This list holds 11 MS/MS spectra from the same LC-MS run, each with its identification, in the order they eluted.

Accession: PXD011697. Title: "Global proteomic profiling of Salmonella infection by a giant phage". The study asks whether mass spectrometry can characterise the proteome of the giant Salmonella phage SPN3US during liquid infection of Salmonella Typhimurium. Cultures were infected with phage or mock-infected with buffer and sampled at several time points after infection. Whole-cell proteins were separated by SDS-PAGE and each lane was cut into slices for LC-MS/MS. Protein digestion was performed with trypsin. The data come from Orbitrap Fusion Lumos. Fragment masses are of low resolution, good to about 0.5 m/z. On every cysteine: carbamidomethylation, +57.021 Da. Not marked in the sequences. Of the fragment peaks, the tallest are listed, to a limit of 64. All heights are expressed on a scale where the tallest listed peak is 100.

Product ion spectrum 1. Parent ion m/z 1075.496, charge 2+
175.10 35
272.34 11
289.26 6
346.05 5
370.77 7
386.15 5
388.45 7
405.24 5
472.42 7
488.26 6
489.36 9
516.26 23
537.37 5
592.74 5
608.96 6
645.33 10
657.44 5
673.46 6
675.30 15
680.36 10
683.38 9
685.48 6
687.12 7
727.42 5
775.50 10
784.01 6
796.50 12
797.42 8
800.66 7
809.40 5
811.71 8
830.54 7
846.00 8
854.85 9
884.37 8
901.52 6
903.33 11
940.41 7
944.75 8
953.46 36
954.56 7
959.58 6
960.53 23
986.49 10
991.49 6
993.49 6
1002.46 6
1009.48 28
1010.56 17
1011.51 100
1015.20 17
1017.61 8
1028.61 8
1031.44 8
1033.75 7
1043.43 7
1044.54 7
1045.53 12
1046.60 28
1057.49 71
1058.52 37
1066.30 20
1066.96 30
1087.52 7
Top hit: EDRDANYQAQNAEGVTVNR
Confidence: high, 99%
Chemical formula: C86H136N30O35
Matched intensity: 21%
Bond coverage: 8 of 18
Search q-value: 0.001
Interpreted peaks: y1 (175.10) | y2 (289.26) | a4 (488.26) | y4 (489.36) | b4 (516.26) | y6 (645.33) | b6-H2O (683.38) | y17^2 (953.46) | y9 (959.58) | b9-H2O (1045.53) | p-H2O^2 (1066.30) | y10 (1087.52)

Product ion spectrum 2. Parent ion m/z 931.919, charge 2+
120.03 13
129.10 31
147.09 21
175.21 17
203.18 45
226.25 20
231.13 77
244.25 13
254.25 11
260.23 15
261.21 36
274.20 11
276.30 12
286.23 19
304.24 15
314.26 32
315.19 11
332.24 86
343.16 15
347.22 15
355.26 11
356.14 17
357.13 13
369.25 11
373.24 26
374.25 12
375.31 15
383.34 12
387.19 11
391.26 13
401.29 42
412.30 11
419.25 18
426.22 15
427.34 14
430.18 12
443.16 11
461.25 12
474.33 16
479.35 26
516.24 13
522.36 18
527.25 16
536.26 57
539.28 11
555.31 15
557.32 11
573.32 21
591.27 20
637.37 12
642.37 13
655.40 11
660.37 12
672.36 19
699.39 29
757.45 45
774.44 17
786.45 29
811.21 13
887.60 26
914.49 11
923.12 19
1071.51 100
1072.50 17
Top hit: FGTSNGNNPSTSYGFANK
Confidence: high, 99%
Chemical formula: C80H115N23O29
Matched intensity: 39%
Bond coverage: 8 of 17
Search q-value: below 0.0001
Interpreted peaks: y1-H2O (129.10) | y1 (147.09) | y2 (261.21) | y3-H2O (314.26) | y3 (332.24) | y4-H2O (461.25) | y4 (479.35) | y5 or y10^2 (536.26) | b7-H2O (660.37) | y6 (699.39) | b8-H2O (774.44) | y7 (786.45) | y8 (887.60) | p-H2O^2 (923.12) | y10 (1071.51) | y10 M+1 (1072.50)

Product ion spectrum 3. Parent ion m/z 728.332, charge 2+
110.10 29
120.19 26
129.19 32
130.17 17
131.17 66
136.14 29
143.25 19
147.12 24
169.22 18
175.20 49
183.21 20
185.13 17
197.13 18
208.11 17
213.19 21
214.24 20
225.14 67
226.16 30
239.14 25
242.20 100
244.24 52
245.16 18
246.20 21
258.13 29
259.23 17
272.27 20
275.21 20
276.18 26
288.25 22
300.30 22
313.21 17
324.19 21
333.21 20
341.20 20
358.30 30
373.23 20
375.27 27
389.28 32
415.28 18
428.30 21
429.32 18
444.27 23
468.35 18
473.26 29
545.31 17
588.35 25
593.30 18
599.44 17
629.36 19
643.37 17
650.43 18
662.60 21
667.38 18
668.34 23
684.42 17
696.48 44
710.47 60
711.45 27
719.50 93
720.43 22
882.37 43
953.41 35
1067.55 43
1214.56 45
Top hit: LQFNAYMDDNPK
Confidence: high, 99%
Chemical formula: C64H94N16O21S
Matched intensity: 35%
Bond coverage: 9 of 11
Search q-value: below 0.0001
Interpreted peaks: immonium F (120.19) | y1-H2O (129.19) | immonium Y (136.14) | y1 (147.12) | b2-NH3 (225.14) | b2 (242.20) | y2 (244.24) | y3-NH3 (341.20) | y3 (358.30) | b3 (389.28) | y4 (473.26) | y5 (588.35) | y7 (882.37) | y8 (953.41) | y9 (1067.55) | y10 (1214.56)

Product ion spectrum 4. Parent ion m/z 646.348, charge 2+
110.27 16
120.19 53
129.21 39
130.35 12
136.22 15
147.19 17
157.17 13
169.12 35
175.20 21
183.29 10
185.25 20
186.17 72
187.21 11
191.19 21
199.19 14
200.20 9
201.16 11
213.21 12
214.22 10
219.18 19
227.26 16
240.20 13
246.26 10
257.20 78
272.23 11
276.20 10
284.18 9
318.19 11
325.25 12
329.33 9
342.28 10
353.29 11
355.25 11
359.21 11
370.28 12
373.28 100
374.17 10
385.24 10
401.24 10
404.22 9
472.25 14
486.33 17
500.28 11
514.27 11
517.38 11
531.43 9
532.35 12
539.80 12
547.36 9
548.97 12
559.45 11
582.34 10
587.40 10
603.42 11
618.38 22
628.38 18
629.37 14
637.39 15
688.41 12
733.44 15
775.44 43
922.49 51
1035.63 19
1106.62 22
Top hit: GQALFSTTLPEK
Confidence: high, 99%
Chemical formula: C58H94N14O19
Matched intensity: 57%
Bond coverage: 10 of 11
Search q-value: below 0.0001
Interpreted peaks: immonium F (120.19) | y1-H2O (129.21) | y1 (147.19) | b2-NH3 (169.12) | b2 (186.17) | b3-NH3 (240.20) | b3 (257.20) | y2 (276.20) | a4 (342.28) | b4-NH3 (353.29) | y3-H2O (355.25) | b4 (370.28) | y3 (373.28) | y3 M+1 (374.17) | y4 (486.33) | b5-NH3 (500.28) | b5 (517.38) | y5 (587.40) | p-H2O^2 (637.39) | y6 (688.41) | y7 (775.44) | y8 (922.49) | y9 (1035.63) | y10 (1106.62)

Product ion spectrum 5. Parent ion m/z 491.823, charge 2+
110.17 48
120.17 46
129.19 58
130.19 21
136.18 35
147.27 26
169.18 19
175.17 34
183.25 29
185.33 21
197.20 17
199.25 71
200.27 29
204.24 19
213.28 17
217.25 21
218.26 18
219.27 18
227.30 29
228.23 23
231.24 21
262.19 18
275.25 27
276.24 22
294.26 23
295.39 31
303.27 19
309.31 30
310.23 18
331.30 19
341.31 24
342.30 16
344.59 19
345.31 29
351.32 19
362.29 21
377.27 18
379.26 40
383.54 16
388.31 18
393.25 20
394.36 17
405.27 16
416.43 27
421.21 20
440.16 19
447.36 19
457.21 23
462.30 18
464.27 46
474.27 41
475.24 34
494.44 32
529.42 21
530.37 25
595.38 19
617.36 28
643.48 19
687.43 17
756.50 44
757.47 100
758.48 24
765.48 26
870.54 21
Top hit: IINLLIQR
Confidence: fairly high, 90%
Chemical formula: C45H83N13O11
Matched intensity: 16%
Bond coverage: 6 of 7
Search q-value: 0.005
Interpreted peaks: y1 (175.17) | a2 (199.25) | b2 (227.30) | y2 (303.27) | b3 (341.31) | y3 (416.43) | y4 (529.42) | y6 (756.50)

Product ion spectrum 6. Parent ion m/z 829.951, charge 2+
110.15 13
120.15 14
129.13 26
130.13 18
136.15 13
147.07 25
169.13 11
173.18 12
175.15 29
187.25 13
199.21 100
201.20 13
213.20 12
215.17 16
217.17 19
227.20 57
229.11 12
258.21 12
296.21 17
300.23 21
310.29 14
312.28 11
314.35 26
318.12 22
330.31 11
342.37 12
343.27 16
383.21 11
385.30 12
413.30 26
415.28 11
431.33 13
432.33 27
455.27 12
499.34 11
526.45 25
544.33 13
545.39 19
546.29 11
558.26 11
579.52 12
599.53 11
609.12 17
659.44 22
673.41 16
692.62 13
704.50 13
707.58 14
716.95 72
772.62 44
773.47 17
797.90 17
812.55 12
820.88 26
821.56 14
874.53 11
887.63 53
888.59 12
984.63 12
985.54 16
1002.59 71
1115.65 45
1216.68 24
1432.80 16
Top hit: LLSETIDDLNIREK
Confidence: high, 99%
Chemical formula: C71H123N19O26
Matched intensity: 61%
Bond coverage: 12 of 13
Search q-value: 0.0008
Interpreted peaks: y1-H2O (129.13) | y1 (147.07) | a2 (199.21) | b2 (227.20) | y2-H2O (258.21) | b3-H2O (296.21) | b3 (314.35) | a4 or y3-NH3 (415.28) | y3 (432.33) | b5-H2O (526.45) | b5 (544.33) | y4 (545.39) | y10^2 (609.12) | y5 (659.44) | y11^2 (673.41) | b12^2 (692.62) | y12^2 (716.95) | y6 (772.62) | y6 M+1 (773.47) | p-H2O^2 (820.88) | y7 (887.63) | y7 M+1 (888.59) | y8-NH3 (985.54) | y8 (1002.59) | y9 (1115.65) | y10 (1216.68) | y12 (1432.80)

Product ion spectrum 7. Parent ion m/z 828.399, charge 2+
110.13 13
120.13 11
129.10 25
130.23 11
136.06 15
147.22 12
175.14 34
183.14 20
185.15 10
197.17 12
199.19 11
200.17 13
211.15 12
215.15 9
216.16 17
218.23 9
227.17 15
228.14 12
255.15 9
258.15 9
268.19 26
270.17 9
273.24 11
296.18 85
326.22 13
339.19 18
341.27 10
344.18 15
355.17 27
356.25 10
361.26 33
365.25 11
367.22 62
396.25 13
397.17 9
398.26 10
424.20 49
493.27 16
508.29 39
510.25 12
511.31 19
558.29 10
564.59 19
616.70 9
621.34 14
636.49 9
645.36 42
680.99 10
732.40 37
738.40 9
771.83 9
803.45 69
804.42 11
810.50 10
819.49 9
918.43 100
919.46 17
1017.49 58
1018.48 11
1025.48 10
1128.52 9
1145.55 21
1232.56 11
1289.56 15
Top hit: [-17.0265]-QLAAGSQVDASHFWR
Confidence: high, 99%
Chemical formula: C74H106N22O22
Matched intensity: 69%
Bond coverage: 12 of 14
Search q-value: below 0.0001
Interpreted peaks: immonium H (110.13) | immonium F (120.13) | y1 (175.14) | a2 (197.17) | a3 (268.19) | b3 (296.18) | a4 (339.19) | y2-NH3 (344.18) | y2 (361.26) | b4 (367.22) | a5 (396.25) | b5 (424.20) | b6-H2O (493.27) | y3 (508.29) | b6 (511.31) | b7-H2O (621.34) | y4 (645.36) | y12^2 (680.99) | y5 (732.40) | b8 (738.40) | y6 (803.45) | y6 M+1 (804.42) | p-H2O^2 (819.49) | y7 (918.43) | y7 M+1 (919.46) | y8 (1017.49) | y8 M+1 (1018.48) | y9-NH3 (1128.52) | y9 (1145.55) | y10 (1232.56) | y11 (1289.56)

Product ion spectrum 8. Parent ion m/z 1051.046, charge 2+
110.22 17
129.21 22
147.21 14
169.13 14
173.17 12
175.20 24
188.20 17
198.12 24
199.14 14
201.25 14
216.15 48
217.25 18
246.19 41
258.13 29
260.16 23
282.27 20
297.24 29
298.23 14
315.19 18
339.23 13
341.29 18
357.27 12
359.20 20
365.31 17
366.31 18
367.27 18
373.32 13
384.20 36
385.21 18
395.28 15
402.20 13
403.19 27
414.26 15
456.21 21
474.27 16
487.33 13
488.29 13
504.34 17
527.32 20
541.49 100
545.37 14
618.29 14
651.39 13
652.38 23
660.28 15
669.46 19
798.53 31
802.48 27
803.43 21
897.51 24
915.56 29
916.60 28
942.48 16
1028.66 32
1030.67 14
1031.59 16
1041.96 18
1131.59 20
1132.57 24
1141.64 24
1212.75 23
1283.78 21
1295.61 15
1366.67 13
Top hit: SGITDADSAAALMVEQPAIIK
Confidence: high, 99%
Chemical formula: C90H153N23O32S
Matched intensity: 42%
Bond coverage: 16 of 20
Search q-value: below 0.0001
Interpreted peaks: y1-H2O (129.21) | y1 (147.21) | b3 (258.13) | y2 (260.16) | b4-H2O (341.29) | b4 (359.20) | y3 (373.32) | b5-H2O (456.21) | b5 (474.27) | b6-H2O (527.32) | y5 (541.49) | b6 (545.37) | y6-H2O (651.39) | y6-NH3 (652.38) | b7 (660.28) | y6 (669.46) | y7 (798.53) | y8 (897.51) | b11-H2O (942.48) | y9 (1028.66) | p-H2O^2 (1041.96) | y10 (1141.64) | y11 (1212.75) | y12 (1283.78)

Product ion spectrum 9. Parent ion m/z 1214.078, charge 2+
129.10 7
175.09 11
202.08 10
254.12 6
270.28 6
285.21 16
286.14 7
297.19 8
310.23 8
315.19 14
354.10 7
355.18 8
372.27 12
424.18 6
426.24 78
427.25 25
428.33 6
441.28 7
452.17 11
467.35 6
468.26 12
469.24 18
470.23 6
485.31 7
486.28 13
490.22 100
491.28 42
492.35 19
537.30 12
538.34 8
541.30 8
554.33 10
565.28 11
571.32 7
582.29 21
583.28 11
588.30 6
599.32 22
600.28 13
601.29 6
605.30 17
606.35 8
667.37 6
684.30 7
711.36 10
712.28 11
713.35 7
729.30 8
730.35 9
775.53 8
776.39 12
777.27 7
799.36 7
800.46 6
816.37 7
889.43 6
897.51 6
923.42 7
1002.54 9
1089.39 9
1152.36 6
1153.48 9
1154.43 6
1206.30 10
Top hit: NSLGNLFSVETLTEM[+15.9949]GIDPAM[+15.9949]R
Confidence: high, 99%
Chemical formula: C102H167N27O37S2
Matched intensity: 46%
Bond coverage: 9 of 21
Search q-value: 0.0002
Interpreted peaks: y1 (175.09) | b2 (202.08) | b3-H2O (297.19) | b3 (315.19) | b4-H2O (354.10) | b4-NH3 (355.18) | b4 (372.27) | b5-H2O (468.26) | b5-NH3 (469.24) | b5-NH3 M+1 (470.23) | b5 (486.28) | y4 (490.22) | y4 M+1 (491.28) | a6 (571.32) | b6-NH3 (582.29) | b6-NH3 M+1 (583.28) | y5-NH3 (588.30) | b6 (599.32) | y5 (605.30) | y5 M+1 (606.35) | b7-NH3 (729.30) | y7 (775.53) | b8-NH3 (816.37)

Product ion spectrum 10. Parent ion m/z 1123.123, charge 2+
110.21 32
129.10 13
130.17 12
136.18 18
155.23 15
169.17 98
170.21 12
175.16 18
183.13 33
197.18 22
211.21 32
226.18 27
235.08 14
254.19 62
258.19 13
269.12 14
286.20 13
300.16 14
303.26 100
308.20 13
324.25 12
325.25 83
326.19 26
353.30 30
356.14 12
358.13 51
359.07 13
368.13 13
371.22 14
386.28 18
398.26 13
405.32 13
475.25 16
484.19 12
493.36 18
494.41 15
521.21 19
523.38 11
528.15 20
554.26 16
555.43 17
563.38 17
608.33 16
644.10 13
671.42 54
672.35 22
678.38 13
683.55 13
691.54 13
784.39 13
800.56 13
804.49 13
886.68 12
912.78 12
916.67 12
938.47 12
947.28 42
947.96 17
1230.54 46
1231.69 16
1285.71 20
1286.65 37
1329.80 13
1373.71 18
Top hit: VGPVPIFYSPYLQLPVGDKR
Confidence: high, 99%
Chemical formula: C108H165N25O27
Matched intensity: 37%
Bond coverage: 9 of 19
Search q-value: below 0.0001
Interpreted peaks: a2 (129.10) | immonium Y (136.18) | y1 (175.16) | a3 (226.18) | b3 (254.19) | y2-NH3 (286.20) | y2 (303.26) | a4 (325.25) | b4 (353.30) | y4 (475.25) | b6 (563.38) | y6 (671.42) | y6 M+1 (672.35) | y7 (784.39) | y16^2 (947.28) | y11 (1285.71)

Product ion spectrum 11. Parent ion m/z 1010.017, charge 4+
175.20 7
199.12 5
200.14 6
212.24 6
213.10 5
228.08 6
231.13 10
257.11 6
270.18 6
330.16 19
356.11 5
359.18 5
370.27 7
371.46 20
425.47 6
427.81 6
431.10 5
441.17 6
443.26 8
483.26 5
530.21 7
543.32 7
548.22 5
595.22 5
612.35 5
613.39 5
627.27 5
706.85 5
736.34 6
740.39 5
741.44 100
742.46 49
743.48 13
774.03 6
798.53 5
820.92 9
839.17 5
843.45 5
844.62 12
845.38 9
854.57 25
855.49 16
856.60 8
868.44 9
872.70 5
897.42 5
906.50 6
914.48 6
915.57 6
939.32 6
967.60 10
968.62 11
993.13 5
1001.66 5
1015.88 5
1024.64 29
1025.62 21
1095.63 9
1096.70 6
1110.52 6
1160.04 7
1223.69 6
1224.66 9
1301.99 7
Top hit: TEVLSGQQAACEM[+15.9949]AALDEVGHVM[+15.9949]AAIVGAAGLLPTLAAIR
Confidence: fairly high, 90%
Chemical formula: C172H290N48O57S3
Matched intensity: 60%
Bond coverage: 15 of 39
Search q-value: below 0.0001
Interpreted peaks: y1 (175.20) | b2 (231.13) | y2-H2O (270.18) | b3 (330.16) | y3 (359.18) | y7^2 (371.46) | y8^2 (427.81) | b4 (443.26) | b5 (530.21) | y5 (543.32) | y13^2 (612.35) | y7 (741.44) | y7 M+1 (742.46) | b8 (843.45) | y8 (854.57) | y8 M+1 (855.49) | b9-NH3 (897.42) | b9 (914.48) | y9 (967.60) | y10 (1024.64) | y10 M+1 (1025.62) | y11 (1095.63) | y11 M+1 (1096.70) | y13 (1223.69)